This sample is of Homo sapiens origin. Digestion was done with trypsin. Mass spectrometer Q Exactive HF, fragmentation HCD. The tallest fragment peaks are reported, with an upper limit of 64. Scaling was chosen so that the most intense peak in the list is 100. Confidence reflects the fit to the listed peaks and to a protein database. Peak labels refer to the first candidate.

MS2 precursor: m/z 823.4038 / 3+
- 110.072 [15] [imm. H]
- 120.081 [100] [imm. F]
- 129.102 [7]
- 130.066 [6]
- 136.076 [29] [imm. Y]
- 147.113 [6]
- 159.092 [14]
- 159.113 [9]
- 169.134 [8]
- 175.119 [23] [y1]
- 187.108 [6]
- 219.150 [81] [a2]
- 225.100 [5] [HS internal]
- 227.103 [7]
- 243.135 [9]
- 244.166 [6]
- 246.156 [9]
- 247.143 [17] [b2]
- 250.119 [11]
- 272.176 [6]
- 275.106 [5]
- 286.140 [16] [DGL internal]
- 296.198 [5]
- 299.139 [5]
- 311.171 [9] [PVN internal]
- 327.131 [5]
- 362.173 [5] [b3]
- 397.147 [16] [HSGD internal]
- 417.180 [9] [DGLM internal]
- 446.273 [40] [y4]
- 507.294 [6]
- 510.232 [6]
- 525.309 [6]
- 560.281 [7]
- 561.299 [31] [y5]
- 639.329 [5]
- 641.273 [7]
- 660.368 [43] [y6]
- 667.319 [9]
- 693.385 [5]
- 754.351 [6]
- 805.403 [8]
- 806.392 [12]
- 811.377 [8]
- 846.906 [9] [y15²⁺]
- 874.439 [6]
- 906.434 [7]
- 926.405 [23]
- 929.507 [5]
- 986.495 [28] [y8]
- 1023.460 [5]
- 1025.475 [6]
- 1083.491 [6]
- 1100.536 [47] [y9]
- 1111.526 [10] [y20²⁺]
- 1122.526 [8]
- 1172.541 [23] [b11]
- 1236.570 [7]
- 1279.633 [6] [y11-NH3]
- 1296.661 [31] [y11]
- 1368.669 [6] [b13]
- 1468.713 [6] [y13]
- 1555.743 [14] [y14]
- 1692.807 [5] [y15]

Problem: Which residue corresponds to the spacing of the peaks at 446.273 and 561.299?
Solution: The gap amounts to 115.026; the matching residue is aspartate (D) at residue mass 115.027.

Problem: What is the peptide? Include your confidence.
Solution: FVDGLMIHSGDPVNYYVDTAVR
Est. probability: 0.99

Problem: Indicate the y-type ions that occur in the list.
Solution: y1, y4, y5, y6, y8, y9, y11, y13, y14, y15 and y20.

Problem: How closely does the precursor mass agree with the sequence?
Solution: Expected m/z 823.4020; deviation +2.2 ppm.

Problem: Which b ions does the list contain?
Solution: b2, b3, b11 and b13.